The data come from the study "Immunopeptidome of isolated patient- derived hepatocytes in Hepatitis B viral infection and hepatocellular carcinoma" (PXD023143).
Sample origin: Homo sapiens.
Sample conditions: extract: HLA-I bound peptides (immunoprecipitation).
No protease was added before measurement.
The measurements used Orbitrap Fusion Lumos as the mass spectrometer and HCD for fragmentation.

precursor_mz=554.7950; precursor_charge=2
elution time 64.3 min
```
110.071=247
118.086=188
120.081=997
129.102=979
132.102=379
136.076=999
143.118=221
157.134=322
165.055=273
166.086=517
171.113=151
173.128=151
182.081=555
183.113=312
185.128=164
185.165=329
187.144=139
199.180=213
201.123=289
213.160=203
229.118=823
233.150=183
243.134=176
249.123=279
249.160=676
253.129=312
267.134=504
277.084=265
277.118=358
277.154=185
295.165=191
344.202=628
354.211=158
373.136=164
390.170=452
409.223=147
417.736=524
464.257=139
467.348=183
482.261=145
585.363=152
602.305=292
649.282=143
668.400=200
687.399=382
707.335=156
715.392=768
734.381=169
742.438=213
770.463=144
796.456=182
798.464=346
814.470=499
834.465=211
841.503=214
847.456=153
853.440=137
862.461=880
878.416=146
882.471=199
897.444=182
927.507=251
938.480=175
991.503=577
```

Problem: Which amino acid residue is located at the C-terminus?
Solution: Valine (V).

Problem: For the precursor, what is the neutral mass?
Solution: 1107.575 Da, which is the difference m/z − 1.00728 multiplied by 2.

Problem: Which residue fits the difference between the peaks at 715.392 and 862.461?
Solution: The distance between the peaks is 147.069, which fits the residue mass of phenylalanine (F), 147.068.

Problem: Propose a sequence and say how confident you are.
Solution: GLQRM[Oxidation]IFEV [99%]

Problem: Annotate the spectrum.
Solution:
m/z 120.081: imm F
m/z 862.461: b7
m/z 229.118: y2-H2O
m/z 715.392: b6
m/z 991.503: b8
m/z 687.399: a6
m/z 798.464: b7-CH4SO
m/z 602.305: b5
m/z 927.507: b8-CH4SO
m/z 143.118: a2
m/z 834.465: a7
m/z 118.086: y1
m/z 938.480: y7
m/z 171.113: b2